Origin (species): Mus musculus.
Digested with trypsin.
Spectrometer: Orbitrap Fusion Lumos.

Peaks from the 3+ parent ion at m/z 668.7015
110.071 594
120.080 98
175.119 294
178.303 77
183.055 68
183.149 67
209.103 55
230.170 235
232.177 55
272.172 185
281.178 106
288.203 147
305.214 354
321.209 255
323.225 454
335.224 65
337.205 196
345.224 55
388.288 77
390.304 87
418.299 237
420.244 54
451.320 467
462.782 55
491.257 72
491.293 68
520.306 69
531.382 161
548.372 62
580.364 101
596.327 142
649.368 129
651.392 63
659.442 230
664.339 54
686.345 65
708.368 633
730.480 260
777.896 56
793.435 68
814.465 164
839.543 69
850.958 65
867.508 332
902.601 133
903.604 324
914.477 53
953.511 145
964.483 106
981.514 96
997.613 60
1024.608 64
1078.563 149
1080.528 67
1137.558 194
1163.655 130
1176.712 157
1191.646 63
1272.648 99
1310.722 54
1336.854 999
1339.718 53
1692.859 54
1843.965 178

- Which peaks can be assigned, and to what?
  y1 at 175.119 | y6 at 708.368 | y10 at 1080.528 | y11 at 1137.558 | b1 at 418.299 | b2 at 531.382 | b3 at 659.442 | b4 at 730.480 | b6++ at 462.782 | b7++ at 491.293 | a1 at 390.304 | imm. H at 110.071 | imm. F at 120.080 | intact tag at 305.214

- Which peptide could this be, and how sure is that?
  [TMTpro]-IIQAHGGTVDPTFTSR (prob. 99%)

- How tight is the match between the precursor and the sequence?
  Theory gives m/z 668.6993; the error is then +3.3 ppm.

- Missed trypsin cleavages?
  There are none.

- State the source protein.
  PAX-interacting protein 1 (Paxip1, Q6NZQ4), residues 619 to 634.